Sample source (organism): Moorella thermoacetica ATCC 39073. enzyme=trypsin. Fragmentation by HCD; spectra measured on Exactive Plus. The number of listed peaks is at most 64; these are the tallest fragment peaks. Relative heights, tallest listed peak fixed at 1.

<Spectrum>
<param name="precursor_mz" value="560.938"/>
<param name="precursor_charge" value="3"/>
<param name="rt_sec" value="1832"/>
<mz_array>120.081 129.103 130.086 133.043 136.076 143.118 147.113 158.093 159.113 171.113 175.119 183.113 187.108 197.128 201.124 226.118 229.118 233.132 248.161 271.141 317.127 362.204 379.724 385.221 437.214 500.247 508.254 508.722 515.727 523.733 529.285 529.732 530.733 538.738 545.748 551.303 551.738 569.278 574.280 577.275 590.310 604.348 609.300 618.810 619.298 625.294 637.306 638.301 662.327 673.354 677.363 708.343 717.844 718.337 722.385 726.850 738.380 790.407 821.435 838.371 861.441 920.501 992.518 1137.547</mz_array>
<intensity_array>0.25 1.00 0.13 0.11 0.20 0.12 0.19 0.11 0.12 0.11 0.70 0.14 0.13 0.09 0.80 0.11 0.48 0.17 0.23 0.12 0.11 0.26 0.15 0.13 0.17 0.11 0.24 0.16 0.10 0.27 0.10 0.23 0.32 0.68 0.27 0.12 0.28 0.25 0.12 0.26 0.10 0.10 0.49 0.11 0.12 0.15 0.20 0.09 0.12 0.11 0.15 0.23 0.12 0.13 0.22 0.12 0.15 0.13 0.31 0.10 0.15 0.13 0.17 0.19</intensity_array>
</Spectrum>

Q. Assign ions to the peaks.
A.
mz,ion
129.103,y1-18
130.086,y1-17
133.043,imm C(cam)
147.113,y1
201.124,a2
229.118,b2
248.161,y2
317.127,int. VGC[+57.0215]
385.221,y3
437.214,int. LAHD
500.247,y4
569.278,y10^2+
618.810,y11^2+
619.298,y5-18
637.306,y5
662.327,y12^2+
708.343,y6
717.844,y13-18^2+
718.337,y13-17^2+
726.850,y13^2+
821.435,y7
920.501,y8
1137.547,y10

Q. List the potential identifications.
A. VEESVGC[+57.0215]VLAHDHTK
Probability correct: 0.99

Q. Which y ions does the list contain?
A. y1, y2, y3, y4, y5, y6, y7, y8, y10, y11, y12 and y13.